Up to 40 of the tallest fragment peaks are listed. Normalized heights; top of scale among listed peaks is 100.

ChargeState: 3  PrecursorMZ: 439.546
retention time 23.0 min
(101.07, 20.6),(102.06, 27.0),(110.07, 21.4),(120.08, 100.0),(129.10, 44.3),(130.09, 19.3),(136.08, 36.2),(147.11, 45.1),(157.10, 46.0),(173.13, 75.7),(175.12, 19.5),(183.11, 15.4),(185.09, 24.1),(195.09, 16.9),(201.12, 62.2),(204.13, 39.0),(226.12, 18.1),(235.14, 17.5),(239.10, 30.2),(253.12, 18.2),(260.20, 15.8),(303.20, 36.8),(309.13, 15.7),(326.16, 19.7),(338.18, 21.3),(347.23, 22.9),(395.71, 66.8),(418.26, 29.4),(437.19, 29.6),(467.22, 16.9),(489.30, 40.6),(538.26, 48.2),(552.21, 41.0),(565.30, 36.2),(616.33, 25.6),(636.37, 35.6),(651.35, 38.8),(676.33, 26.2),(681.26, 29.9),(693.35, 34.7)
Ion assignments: y1 = 147.11, y2 = 260.20, y3 = 347.23, y4 = 418.26, y5 = 489.30, y6 = 636.37, b2 = 195.09, b3 = 309.13, b4 = 437.19, b5 = 552.21, b6 = 681.26, y1-H2O = 129.10, y1-NH3 = 130.09, y4-NH3++ = 201.12, immonium Q = 101.07, immonium E = 102.06, immonium H = 110.07, immonium F = 120.08
Peptide candidates:
1) HGNQDEFAASLK (very strong, 99%)
Mods: none
Formula: C56H85N17O20
Share of listed intensity explained: 46%
Backbone bonds with an ion: 10 of 11
Precursor neutral mass: 1315.616 Da

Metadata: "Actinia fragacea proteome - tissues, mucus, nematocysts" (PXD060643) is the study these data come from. Taxonomy: Actinia fragacea. Conditions of this sample: material: nematocysts; extract: SDT buffer protein extract, trypsin digest. Protease for the digest: trypsin. Measurements were performed with Q Exactive HF as the instrument.